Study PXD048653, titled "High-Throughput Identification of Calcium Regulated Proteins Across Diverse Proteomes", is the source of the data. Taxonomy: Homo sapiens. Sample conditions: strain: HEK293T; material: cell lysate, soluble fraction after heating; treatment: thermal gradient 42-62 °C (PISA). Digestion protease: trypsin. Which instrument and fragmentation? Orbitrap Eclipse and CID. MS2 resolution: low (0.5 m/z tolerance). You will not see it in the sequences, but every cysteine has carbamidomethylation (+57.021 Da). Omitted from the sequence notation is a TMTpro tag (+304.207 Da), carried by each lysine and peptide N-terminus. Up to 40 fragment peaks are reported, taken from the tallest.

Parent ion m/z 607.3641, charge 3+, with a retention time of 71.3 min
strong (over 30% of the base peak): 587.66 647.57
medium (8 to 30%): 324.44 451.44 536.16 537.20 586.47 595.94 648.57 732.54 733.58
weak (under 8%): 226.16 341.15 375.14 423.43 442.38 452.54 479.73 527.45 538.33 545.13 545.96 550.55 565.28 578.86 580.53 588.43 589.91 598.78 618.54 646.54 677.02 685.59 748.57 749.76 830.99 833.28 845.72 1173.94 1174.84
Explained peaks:
451.44	y1
550.55	y2
647.57	y3
324.44	y3^2
748.57	y4
545.13	y7^2
618.54	b3
732.54	b4
587.66	b8^2
685.59	b10^2
423.43	y5-18^2
536.16	y7-18^2
452.54	y1 isotope
648.57	y3 isotope
733.58	b4 isotope
Suggested sequence: SLLNPQDTPVK
Posterior probability: 0.99
Modified residues: only the fixed ones | Calculated mass: 1819.0700 Da | Bonds covered: 6 of 10 | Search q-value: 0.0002 | Stretches of unproven order: S1-L3, P5-D7